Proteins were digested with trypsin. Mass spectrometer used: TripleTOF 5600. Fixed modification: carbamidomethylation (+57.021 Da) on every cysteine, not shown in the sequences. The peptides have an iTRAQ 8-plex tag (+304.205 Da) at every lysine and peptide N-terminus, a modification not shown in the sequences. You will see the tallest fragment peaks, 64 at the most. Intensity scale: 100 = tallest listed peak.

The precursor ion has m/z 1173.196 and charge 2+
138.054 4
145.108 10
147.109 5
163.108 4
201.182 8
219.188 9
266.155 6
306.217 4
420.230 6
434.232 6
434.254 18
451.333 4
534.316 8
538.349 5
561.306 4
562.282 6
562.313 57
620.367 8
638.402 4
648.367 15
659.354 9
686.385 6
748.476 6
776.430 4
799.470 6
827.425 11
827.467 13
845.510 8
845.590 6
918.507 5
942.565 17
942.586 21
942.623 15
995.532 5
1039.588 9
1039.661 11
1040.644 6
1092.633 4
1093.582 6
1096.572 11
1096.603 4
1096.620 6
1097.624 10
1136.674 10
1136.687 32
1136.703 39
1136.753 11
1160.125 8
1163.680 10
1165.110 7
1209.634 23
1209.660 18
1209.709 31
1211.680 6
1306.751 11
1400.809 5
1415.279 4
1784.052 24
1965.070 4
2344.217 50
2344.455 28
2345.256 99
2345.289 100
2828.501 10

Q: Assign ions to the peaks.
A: y2 = 538.349 | y4 = 748.476 | y6 = 942.586 | y7 = 1039.661 | y8 = 1136.703 | y15 = 1784.052 | b1 = 434.254 | b2 = 562.313 | b3 = 659.354 | b5 = 827.467 | b7 = 995.532 | b8 = 1096.603 | b9 = 1209.660 | b10 = 1306.751 | a2 = 534.316

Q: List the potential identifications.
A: EQPPAPATLPPPPPLSK
Conf.: 99%

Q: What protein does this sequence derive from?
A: SAP domain-containing protein (Ahy_A10g050154, A0A445B8P8), residues 653 to 669 (not unique: other genes encoding it, 1).